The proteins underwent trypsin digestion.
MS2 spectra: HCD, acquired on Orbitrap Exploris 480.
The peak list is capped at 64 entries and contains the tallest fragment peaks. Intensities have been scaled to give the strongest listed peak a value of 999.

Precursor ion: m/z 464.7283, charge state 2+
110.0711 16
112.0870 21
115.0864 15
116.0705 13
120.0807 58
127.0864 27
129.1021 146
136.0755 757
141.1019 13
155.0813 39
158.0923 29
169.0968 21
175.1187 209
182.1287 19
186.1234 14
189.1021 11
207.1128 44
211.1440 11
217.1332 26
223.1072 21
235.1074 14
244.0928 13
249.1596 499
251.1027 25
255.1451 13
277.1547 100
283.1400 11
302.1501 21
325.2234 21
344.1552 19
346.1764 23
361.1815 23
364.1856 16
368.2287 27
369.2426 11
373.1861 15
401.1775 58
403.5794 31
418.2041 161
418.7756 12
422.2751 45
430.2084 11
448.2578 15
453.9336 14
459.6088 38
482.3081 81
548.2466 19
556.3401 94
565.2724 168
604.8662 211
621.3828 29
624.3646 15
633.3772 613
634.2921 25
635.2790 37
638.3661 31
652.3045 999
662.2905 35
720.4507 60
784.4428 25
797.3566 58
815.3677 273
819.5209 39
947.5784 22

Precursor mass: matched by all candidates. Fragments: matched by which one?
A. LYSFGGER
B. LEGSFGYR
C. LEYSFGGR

A.

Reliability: 0.99
Fragment matches:
112.0870,imm R-NH3
120.0807,imm F
136.0755,imm Y
158.0923,y1-NH3
175.1187,y1
207.1128,int(SF-CO)
223.1072,int(YS-CO)
235.1074,int(SF)
244.0928,int(GGE)
249.1596,a2
251.1027,int(YS)
277.1547,b2
283.1400,y5 2+
344.1552,y3-NH3
346.1764,b3-H2O
361.1815,y3
364.1856,b3
401.1775,y4-NH3
418.2041,y4
548.2466,y5-NH3
565.2724,y5
634.2921,y6-H2O
635.2790,y6-NH3
652.3045,y6
797.3566,y7-H2O
815.3677,y7